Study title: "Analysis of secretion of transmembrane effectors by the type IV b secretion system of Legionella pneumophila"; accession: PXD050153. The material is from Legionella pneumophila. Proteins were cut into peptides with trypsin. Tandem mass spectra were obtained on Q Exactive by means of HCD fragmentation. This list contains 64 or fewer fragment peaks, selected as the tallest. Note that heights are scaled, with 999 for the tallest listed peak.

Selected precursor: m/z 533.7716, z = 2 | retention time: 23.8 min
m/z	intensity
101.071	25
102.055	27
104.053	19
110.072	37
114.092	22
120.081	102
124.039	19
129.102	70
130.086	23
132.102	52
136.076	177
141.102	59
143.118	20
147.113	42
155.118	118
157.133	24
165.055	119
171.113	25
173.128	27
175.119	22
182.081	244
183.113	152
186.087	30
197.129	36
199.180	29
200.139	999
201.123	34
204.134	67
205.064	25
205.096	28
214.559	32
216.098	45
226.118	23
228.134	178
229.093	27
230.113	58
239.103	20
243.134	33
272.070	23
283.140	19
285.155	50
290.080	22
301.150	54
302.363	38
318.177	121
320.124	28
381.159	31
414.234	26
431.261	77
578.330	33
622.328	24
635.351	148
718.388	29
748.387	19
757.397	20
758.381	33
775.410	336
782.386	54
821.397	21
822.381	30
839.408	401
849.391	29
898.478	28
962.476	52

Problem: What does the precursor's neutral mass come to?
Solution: Result 1065.529 Da; calc: (m/z − 1.00728) × 2.

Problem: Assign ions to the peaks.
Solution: imm(M) at 104.053 | imm(F) at 120.081 | y1-H2O at 129.102 | y1-NH3 at 130.086 | int(IG-CO) at 143.118 | y1 at 147.113 | int(IG) at 171.113 | a2 at 200.139 | y2 at 204.134 | int(GM[+15.9949]) at 205.064 | int(GF) at 205.096 | b2 at 228.134 | b3 at 285.155 | y3-NH3 at 301.150 | y3 at 318.177 | y4-NH3 at 414.234 | y4 at 431.261 | y5 at 578.330 | y6 at 635.351 | y7-CH4SO at 718.388 | y8-CH4SO at 775.410 | y7 at 782.386 | y8-NH3 at 822.381 | y8 at 839.408

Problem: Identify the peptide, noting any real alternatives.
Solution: NIGM[+15.9949]GFLNGK (0.99)

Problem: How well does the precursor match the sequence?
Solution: Error +0.9 ppm vs. calculated m/z 533.7711.

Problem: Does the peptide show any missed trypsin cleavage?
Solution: Count: 0.

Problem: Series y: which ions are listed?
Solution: y1, y2, y3, y4, y5, y6, y7 and y8.